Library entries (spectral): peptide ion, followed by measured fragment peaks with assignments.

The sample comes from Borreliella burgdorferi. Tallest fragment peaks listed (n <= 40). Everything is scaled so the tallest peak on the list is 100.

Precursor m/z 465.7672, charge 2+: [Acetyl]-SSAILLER
84.045 4 imm. E-H2O
84.081 9
86.060 12
86.097 32 imm. L/I
102.055 5 a(1)
110.071 7
113.071 6
120.081 14
129.102 13
131.082 27
136.076 5
141.066 4
147.113 5
158.093 12 y(1)-NH3
171.150 3
175.119 15 y(1)
189.087 4 a(2)
199.144 15
200.140 4
207.113 6
215.139 5
217.082 17 b(2)
226.155 5
227.139 5
231.113 5
243.134 8
244.166 52
245.077 4
272.161 7 internal SAI
287.136 4 y(2)-NH3
304.162 6 y(2)
319.130 3
400.220 3 y(3)-NH3
401.203 4 b(4)
417.246 10 y(3)
530.331 30 y(4)
641.363 11
642.356 3
659.373 100
772.457 28
Confidence in the match: firm, 99%

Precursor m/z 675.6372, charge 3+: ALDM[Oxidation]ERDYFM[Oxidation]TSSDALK
110.071 13
120.081 44 imm. F
129.102 73 y(1)-H2O
130.086 19 y(1)-NH3
136.076 19 imm. Y
147.113 40 y(1)
147.783 16
157.134 100 a(2)
185.129 37 b(2)
200.139 26
228.135 16
258.145 15 y(5)-H2O++
260.197 20 y(2)
299.172 52
303.178 16
491.720 14
620.326 20 y(6)
679.282 23
721.373 40 y(7)
729.328 19
793.328 42
804.411 12 y(8)-CH4SO
847.365 13 b(7)
856.893 19
861.455 11
862.463 13
868.409 16 y(8)
873.445 14
876.398 45
880.393 11
888.892 35 y(15)-CH4SO++
889.394 44 y(15)-CH4SO++ 13C
920.892 26 y(15)++
940.396 78
986.529 19
1010.428 26 b(8)
1053.479 16
1103.527 11
1157.493 16 b(9)
1167.524 15
Confidence in the match: firm, 99%